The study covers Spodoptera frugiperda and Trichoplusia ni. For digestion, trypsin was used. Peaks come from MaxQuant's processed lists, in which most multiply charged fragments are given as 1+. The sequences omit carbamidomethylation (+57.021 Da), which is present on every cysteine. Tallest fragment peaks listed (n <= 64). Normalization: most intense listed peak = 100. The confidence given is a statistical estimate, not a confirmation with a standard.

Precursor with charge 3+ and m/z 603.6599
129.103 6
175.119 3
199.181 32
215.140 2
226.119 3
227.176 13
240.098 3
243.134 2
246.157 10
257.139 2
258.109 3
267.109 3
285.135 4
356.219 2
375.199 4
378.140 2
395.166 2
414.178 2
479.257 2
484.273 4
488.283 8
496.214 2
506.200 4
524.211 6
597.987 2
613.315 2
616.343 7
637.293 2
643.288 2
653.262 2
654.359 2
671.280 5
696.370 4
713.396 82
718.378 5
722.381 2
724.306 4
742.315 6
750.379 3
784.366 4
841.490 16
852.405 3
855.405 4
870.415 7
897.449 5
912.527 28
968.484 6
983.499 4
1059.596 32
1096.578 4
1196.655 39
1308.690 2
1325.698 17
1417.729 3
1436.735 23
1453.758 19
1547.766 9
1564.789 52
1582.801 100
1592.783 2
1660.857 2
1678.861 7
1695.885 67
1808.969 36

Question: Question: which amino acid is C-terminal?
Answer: It is arginine (R).

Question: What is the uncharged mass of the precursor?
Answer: 1807.958 Da, found by subtracting 1.00728 from the m/z and multiplying the difference by 3.

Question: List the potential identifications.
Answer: LLEQEHFAKPQIEAR - secure

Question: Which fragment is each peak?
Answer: 175.119 -> y1; 199.181 -> a2; 215.140 -> internal LE-CO; 226.119 -> internal PQ; 227.176 -> b2; 240.098 -> internal EQ-H2O; 243.134 -> internal LE; 246.157 -> y2; 257.139 -> internal HF-CO; 258.109 -> internal EQ; 267.109 -> internal EH; 285.135 -> internal HF; 356.219 -> b3; 375.199 -> y3; 395.166 -> internal QEH; 414.178 -> internal EHF; 484.273 -> b4; 488.283 -> y4; 524.211 -> internal EQEH; 597.987 -> p-NH3³⁺; 613.315 -> b5; 616.343 -> y5; 696.370 -> y6-NH3; 713.396 -> y6; 718.378 -> y12-H2O²⁺; 722.381 -> a6; 750.379 -> b6; 841.490 -> y7; 897.449 -> b7; 912.527 -> y8; 968.484 -> b8; 1059.596 -> y9; 1096.578 -> b9; 1196.655 -> y10; 1325.698 -> y11; 1436.735 -> y12-NH3; 1453.758 -> y12; 1564.789 -> y13-H2O; 1582.801 -> y13; 1678.861 -> y14-NH3; 1695.885 -> y14; 1808.969 -> p